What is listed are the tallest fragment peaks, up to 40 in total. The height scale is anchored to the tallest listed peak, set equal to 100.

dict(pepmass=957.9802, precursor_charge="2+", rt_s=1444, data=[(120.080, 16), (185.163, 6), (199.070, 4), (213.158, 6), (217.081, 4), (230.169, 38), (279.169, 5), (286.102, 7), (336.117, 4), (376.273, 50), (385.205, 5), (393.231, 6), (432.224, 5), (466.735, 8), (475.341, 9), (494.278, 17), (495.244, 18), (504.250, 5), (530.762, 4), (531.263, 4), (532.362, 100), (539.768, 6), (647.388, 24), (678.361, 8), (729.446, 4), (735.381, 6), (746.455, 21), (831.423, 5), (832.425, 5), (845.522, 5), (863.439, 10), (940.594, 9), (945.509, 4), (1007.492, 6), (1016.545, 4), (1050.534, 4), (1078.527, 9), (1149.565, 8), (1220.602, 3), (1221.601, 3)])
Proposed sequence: (+229.16)-YTPSGQSGAAASESLFI
Confidence in the match: 0.99
Close rivals: n/a
Chemical formula: C82[13C]4H132N19[15N]O29; Calculated mass: 1913.9574 Da; Precursor error: -6.0 ppm; Explained intensity: 30%; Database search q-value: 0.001; Termini: one end was not made by the enzyme; Order taken from the database: P3-S4, S7-G8, S12-L15, F16-I17
Explained peaks: 279.17 y2 +FI, 393.23 b1 +(+229.16)-Y, 494.28 b2 +T, 678.36 b4 +PS, 735.38 b5 +G, 863.44 b6 +Q, 1007.49 b8 +SG, 1078.53 b9 +A, 1149.57 b10 +A, 1220.60 b11 +A, 1050.53 a9, 120.08 imm F, 230.17 tag ion, 1221.60 b11 13C

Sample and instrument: The protease used was trypsin. The method of fragmentation was HCD.